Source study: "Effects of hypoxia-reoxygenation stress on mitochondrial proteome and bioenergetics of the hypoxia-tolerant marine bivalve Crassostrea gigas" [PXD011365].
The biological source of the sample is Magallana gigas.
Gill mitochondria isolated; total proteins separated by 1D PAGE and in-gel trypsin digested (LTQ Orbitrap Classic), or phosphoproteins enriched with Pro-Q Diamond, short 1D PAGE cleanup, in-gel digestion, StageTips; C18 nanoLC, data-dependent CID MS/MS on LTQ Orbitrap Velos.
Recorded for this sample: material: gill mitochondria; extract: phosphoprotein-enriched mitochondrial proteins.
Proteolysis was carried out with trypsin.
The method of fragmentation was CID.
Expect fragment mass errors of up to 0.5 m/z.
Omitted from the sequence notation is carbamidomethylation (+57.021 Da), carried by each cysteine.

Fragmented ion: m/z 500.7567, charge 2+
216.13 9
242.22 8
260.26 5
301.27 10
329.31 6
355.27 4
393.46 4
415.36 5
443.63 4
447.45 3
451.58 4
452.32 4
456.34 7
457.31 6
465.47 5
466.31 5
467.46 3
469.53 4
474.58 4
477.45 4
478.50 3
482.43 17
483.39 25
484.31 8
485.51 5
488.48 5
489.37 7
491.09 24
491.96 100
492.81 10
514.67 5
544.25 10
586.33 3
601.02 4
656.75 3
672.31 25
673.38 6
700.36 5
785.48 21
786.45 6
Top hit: NTLQENPGK
Match probability: 0.99
PTMs: none
Formula: C41H69N13O16
Calculated mass: 999.4985 Da
Mass error: +0.3 ppm
Backbone bonds with an ion: 5 of 8
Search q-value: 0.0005
Neutral mass: 999.499 Da
Order not fixed by the main ion series: N1-T2, P7-K9
Assignments:
b2	216.13
y3 or a3	301.27
b3	329.31
y4	415.36
b4	457.31
p-H2O++	491.96
y5	544.25
b5	586.33
y6	672.31
y6 isotope	673.38
b6	700.36
y7	785.48
y7 isotope	786.45